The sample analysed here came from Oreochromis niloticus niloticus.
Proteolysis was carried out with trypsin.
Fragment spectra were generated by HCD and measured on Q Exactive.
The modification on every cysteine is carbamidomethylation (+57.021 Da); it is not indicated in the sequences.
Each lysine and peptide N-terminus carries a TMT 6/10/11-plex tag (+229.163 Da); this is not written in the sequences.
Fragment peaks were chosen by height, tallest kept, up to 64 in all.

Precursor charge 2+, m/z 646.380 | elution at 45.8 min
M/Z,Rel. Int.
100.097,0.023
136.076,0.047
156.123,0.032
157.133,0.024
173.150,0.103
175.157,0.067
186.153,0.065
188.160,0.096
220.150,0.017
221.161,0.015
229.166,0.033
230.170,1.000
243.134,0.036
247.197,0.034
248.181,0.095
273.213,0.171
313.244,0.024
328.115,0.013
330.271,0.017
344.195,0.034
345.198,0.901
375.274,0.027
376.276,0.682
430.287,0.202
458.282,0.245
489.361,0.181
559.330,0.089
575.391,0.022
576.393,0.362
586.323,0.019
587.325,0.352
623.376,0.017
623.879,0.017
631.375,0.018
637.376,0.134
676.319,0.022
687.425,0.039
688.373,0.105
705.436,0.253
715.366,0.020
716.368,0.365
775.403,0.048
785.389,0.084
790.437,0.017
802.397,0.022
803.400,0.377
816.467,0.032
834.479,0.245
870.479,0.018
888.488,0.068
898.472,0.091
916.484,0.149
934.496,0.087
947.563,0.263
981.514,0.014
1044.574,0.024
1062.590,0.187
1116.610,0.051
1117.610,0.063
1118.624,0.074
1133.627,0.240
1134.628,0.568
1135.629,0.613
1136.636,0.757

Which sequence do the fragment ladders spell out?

The precursor has m/z 646.380 and charge 2+, which gives a neutral mass of 1290.745 Da.

y ladder, starting at 19.018 for water plus a proton, read from the C-terminus:
y1 376.276: +357.258 = K(+229.16)
y2 489.361: +113.085 = L/I
y3 576.393: +87.032 = S
y4 705.436: +129.043 = E
y5 834.479: +129.043 = E
y6 947.563: +113.084 = L/I
Last y -> MH+ (whole peptide): 344.19 = D with the terminal +229.16

b ladder (N-terminus first), start = proton (1.007):
b1 345.198: +344.191 = D with the terminal +229.16
b2 458.282: +113.084 = L/I
b3 587.325: +129.043 = E
b4 716.368: +129.043 = E
b5 803.400: +87.032 = S
b6 916.484: +113.084 = L/I
From the final b ion to the full peptide (MH+, water subtracted): 357.26 = K(+229.16)

matched_peptide = DIEESIK; calculated_mass = 1290.744 Da. The steps do not tell L from I, so the letters chosen there are not shown by the ladders.

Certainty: 0.95
Identified fragments:
230.170  tag ion
243.134  int. IE
345.198  b1
376.276  y1
430.287  a2
458.282  b2
489.361  y2
559.330  a3
576.393  y3
587.325  b3
637.376  precursor-H2O^2
687.425  y4-H2O
688.373  a4
705.436  y4
716.368  b4
775.403  a5
785.389  b5-H2O
803.400  b5
816.467  y5-H2O
834.479  y5
888.488  a6
898.472  b6-H2O
916.484  b6
947.563  y6